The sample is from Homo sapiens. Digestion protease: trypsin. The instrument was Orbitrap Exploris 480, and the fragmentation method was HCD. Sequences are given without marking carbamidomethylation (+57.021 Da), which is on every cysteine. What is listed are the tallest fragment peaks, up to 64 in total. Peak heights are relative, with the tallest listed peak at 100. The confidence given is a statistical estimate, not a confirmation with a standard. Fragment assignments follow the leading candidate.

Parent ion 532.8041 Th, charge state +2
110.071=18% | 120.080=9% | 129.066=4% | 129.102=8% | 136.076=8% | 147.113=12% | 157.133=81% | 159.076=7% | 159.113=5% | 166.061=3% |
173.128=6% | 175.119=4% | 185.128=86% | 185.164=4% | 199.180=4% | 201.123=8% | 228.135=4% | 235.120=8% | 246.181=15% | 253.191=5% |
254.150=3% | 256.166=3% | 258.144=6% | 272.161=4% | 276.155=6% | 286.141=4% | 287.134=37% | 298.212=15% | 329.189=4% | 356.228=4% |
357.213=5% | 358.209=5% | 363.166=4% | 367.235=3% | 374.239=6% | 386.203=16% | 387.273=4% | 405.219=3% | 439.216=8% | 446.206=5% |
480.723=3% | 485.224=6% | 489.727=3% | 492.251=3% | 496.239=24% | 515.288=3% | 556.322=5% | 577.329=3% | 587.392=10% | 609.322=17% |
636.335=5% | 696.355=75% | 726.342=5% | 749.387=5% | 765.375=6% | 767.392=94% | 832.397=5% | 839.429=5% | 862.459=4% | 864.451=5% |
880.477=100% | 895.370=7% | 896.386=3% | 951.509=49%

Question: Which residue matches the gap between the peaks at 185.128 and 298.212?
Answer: Gap of 113.084 observed, consistent with residue mass 113.084 for leucine or isoleucine (L/I).

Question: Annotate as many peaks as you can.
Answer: {"y1": 147.113, "y2": 276.155, "y3": 439.216, "y4": 496.239, "y5": 609.322, "y6": 696.355, "y7": 767.392, "y8": 880.477, "y9": 951.509, "b2": 185.128, "b3": 298.212, "y1-H2O": 129.102, "y2-H2O": 258.144, "y7-H2O": 749.387, "y8-H2O": 862.459, "a2": 157.133, "int. AS": 159.076, "int. SL-CO": 173.128, "int. SL": 201.123, "int. LAS-H2O": 254.150, "int. ALA": 256.166, "int. LAS": 272.161, "Y immonium": 136.076}

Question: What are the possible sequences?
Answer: LALASLGYEK
Posterior probability: 0.99

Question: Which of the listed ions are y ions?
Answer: y1, y2, y3, y4, y5, y6, y7, y8 and y9.

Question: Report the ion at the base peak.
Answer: The peak at m/z 880.477 is the ion y8, which here means the last 8 residues (LASLGYEK), charge 1+.